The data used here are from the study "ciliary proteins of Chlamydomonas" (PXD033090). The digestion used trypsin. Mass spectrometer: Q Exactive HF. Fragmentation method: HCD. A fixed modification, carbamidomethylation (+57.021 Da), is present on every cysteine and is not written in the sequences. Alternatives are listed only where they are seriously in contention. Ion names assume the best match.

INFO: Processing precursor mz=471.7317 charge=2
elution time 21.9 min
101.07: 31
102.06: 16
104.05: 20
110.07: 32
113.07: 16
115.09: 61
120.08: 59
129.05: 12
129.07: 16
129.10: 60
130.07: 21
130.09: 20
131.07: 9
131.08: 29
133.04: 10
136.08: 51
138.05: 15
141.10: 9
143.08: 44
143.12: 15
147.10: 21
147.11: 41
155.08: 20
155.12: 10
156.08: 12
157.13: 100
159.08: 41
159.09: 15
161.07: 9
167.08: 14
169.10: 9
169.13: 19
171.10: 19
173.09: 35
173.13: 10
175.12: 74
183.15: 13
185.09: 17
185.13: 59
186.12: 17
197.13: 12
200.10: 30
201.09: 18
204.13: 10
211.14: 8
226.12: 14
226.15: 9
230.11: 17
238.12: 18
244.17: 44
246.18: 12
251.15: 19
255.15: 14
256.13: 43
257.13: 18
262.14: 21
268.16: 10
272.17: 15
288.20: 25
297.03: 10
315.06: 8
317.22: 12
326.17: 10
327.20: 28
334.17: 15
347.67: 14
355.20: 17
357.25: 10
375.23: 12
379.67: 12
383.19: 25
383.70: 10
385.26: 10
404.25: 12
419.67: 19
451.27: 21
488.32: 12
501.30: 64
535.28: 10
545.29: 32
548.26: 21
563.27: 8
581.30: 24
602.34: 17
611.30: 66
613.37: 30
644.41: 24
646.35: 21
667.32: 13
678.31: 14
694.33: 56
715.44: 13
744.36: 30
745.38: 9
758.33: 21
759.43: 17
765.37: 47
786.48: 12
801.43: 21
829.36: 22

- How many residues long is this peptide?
  7 amino acid residues.

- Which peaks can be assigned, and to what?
  175.12 y1 +R, 288.20 y2 +L, 451.27 y3 +Y, 611.30 y4 +C, 758.33 y5 +M[Oxidation], 379.67 y5 2+, 829.36 y6 +A, 185.13 b2 +LA, 694.33 y5-CH4SO, 347.67 y5-CH4SO 2+, 765.37 y6-CH4SO, 268.16 b3-CH4SO, 157.13 a2, 104.05 M immonium, 133.04 C(cam) immonium, 136.08 Y immonium

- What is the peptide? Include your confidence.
  #1 LAM[Oxidation]CYLR: 99%

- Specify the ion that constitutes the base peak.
  m/z 157.13 is labelled a2, which refers to the first 2 residues (LA), charge 1+, minus CO.

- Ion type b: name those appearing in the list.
  b2.

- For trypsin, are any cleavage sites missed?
  No missed cleavages.

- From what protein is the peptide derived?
  Dynein beta chain, flagellar outer arm (ODA4, Q39565), residues 4206 to 4212 (shared; other genes: 1).